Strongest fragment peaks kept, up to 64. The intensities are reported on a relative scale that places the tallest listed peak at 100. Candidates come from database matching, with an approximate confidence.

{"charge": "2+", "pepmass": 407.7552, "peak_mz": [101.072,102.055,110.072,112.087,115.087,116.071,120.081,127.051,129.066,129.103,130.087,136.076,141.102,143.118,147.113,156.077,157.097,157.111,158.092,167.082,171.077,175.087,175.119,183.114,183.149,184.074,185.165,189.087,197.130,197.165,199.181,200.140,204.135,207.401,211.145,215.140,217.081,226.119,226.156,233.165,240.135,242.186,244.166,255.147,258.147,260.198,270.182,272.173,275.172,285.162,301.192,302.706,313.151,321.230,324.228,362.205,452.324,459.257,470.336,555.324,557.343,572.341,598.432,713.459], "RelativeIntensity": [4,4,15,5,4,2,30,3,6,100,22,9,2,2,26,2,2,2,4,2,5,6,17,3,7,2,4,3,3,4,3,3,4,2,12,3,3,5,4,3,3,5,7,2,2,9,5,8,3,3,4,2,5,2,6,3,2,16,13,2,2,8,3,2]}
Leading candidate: TDKPLLK
Match probability: 0.99
Modifications: none
Elemental formula: C37H67N9O11
Theoretical neutral mass: 813.4960 Da
Explained intensity: 41%
Bonds covered: 5 of 6
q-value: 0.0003
Protein match: 60S ribosomal protein L2 (NCU00413, Q7RVQ9)
Location: 175-181
Protein's organism: Neurospora crassa
Precursor neutral mass: 813.496 Da
Order not shown by the fragments: P4-L5
Peak assignments:
129.103 → y1-H2O
130.087 → y1-NH3
147.113 → y1
189.087 → a2
217.081 → b2
242.186 → y2-H2O
260.198 → y2
452.324 → y4-H2O
470.336 → y4
598.432 → y5
713.459 → y6

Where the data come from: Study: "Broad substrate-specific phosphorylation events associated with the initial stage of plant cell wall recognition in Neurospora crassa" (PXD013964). This sample is of Neurospora crassa origin. Experimental condition: strain: FGSC 2489; genotype: wild type; medium: Vogel's salts, pre-grown on 2% sucrose; treatment: D-xylose; dose: 2 mM; time: 2 minute; extract: IMAC phosphopeptide enrichment. The digest was prepared with trypsin. Data acquired on Q Exactive.